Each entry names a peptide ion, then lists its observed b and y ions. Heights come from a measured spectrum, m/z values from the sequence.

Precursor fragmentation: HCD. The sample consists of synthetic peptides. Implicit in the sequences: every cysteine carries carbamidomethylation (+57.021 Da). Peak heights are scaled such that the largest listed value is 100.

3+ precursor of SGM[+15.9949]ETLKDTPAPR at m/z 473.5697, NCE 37
440.262 (100) "y4"
541.309 (37) "y5"
656.336 (30) "y6"
272.172 (25) "y2"
220.634 (21) "y4^2+"
343.209 (18) "y3"
784.431 (14) "y7"
145.061 (11) "b2"
175.119 (10) "y1"
392.719 (9) "y7^2+"
292.096 (5) "b3"
897.515 (5) "y8"
564.306 (5) "y10^2+"
499.785 (5) "y9^2+"
998.563 (3) "y9"
666.335 (3) "y12^2+"
637.824 (2) "y11^2+"
878.392 (2) "b8"
522.186 (1) "b5"
271.158 (1) "y5^2+"
421.139 (1) "b4"
1127.605 (1) "y10"
439.700 (1) "b8^2+"
979.440 (1) "b9"
136.589 (1) "y2^2+"
635.271 (1) "b6"
382.186 (1) "b7^2+"
490.224 (1) "b9^2+"

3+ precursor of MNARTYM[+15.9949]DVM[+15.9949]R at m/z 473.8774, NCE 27
644.792 (100) "y10^2+"
587.771 (42) "y9^2+"
175.119 (23) "y1"
536.250 (11) "y4"
421.223 (7) "y3"
552.252 (7) "y8^2+"
322.154 (6) "y2"
246.091 (6) "b2"
683.285 (5) "y5"
737.340 (2) "b6"
342.146 (2) "y5^2+"
500.205 (1) "b8^2+"

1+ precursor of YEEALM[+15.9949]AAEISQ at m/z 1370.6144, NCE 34
493.193 (100) "b4"
293.113 (99) "b2"
422.156 (89) "b3"
606.277 (39) "b5"
234.108 (29) "y2"
753.312 (23) "b6"
824.349 (21) "b7"
895.387 (16) "b8"
147.076 (10) "y1"
1024.429 (7) "b9"
347.193 (6) "y3"
476.235 (2) "y4"
765.345 (2) "y7"

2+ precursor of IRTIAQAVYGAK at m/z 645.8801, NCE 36
754.457 (100) "b7"
853.525 (94) "b8"
438.235 (72) "y4"
275.171 (68) "y3"
147.113 (55) "y1"
1073.610 (42) "b10"
683.420 (34) "b6"
218.150 (32) "y2"
377.732 (26) "b7^2+"
1016.589 (22) "b9"
1144.647 (22) "b11"
342.214 (15) "b6^2+"
555.361 (14) "b5"
537.303 (12) "y5"
537.309 (12) "b10^2+"
1021.568 (11) "y10"
608.340 (8) "y6"
427.266 (7) "b8^2+"
807.436 (7) "y8"
270.192 (6) "b2"
484.324 (5) "b4"
371.240 (5) "b3"
736.399 (4) "y7"
920.520 (4) "y9"
589.338 (1) "y11^2+"

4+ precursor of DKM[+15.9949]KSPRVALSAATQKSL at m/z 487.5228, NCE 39
132.102 (100) "y1"
244.129 (51) "b2"
347.229 (45) "y3"
515.279 (45) "b9^2+"
615.337 (35) "b11^2+"
576.335 (32) "y5"
571.821 (24) "b10^2+"
475.287 (17) "y4"
650.856 (17) "b12^2+"
219.134 (13) "y2"
647.372 (13) "y6"
519.260 (8) "b4"
479.761 (7) "b8^2+"
288.671 (6) "y5^2+"
391.165 (6) "b3"

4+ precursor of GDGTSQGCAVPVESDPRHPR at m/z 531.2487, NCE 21
595.307 (100) "y10^2+"
331.696 (26) "y5^2+"
834.305 (15) "b9"
397.207 (12) "y10^3+"
933.373 (4) "b10"
418.157 (2) "b5"
546.781 (2) "y9^2+"
662.385 (2) "y5"
680.360 (2) "y12^2+"
644.841 (2) "y11^2+"
763.268 (1) "b8"
597.957 (1) "y16^3+"
331.125 (1) "b4"
497.247 (1) "y8^2+"
526.260 (1) "y14^3+"
430.230 (1) "y11^3+"
603.237 (1) "b7"
546.215 (1) "b6"
173.056 (1) "b2"
650.646 (1) "y18^3+"
788.886 (1) "y14^2+"
432.725 (1) "y7^2+"
507.253 (1) "y13^3+"

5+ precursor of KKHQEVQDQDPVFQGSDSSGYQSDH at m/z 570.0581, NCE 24
716.863 (100) "b12^2+"
569.953 (79) "b14^3+"
618.802 (57) "b10^2+"
667.328 (48) "b11^2+"
156.077 (35) "y1"
129.102 (34) "b2^2+"
445.221 (28) "b11^3+"
486.194 (27) "y4"
706.279 (27) "y6"
790.397 (21) "b13^2+"
358.136 (20) "y3"
561.289 (14) "b9^2+"
793.311 (14) "y7"
412.870 (11) "b10^3+"
527.267 (11) "b13^3+"
649.258 (10) "y5"
497.259 (9) "b8^2+"
880.343 (7) "y8"
325.132 (6) "y5^2+"
353.643 (6) "y6^2+"
478.244 (6) "b12^3+"
498.189 (5) "y9^2+"
995.370 (5) "y9"
634.245 (5) "y12^2+"
882.937 (5) "b15^2+"
271.104 (5) "y2"
397.159 (4) "y7^2+"
1139.424 (4) "y11"
685.324 (4) "b18^3+"
243.601 (3) "y4^2+"

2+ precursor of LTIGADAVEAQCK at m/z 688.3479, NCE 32
1048.473 (100) "y10"
215.139 (73) "b2"
635.282 (49) "y5"
506.239 (40) "y4"
805.387 (37) "y7"
920.414 (37) "y8"
307.143 (34) "y2"
734.350 (32) "y6"
147.113 (29) "y1"
1161.557 (29) "y11"
991.451 (25) "y9"
435.202 (19) "y3"
581.282 (9) "y11^2+"
571.309 (8) "b6"
385.245 (8) "b4"

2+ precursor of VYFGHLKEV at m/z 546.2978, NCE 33
829.457 (100) "y7"
263.139 (66) "b2"
992.520 (63) "y8"
118.086 (53) "y1"
682.388 (45) "y6"
415.232 (32) "y7^2+"
974.509 (31) "b8"
375.224 (25) "y3"
717.372 (24) "b6"
625.367 (21) "y5"

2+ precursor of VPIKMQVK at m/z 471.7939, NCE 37
633.375 (100) "y5"
422.260 (73) "y7^2+"
746.459 (54) "y6"
505.280 (46) "y4"
843.512 (22) "y7"
147.113 (18) "y1"
197.128 (15) "b2"
697.407 (14) "b6"
374.240 (14) "y3"
246.181 (12) "y2"
373.733 (5) "y6^2+"
317.191 (3) "y5^2+"
310.213 (2) "b3"
569.348 (2) "b5"
438.307 (1) "b4"
349.207 (1) "b6^2+"

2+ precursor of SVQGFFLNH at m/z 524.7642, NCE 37
156.077 (100) "y1"
270.120 (86) "y2"
383.204 (44) "y3"
187.108 (37) "b2"
530.272 (35) "y4"
734.362 (18) "y6"
677.341 (8) "y5"
315.166 (3) "b3"
265.640 (3) "y4^2+"
372.188 (3) "b4"
862.421 (3) "y7"
339.174 (2) "y5^2+"
431.714 (1) "y7^2+"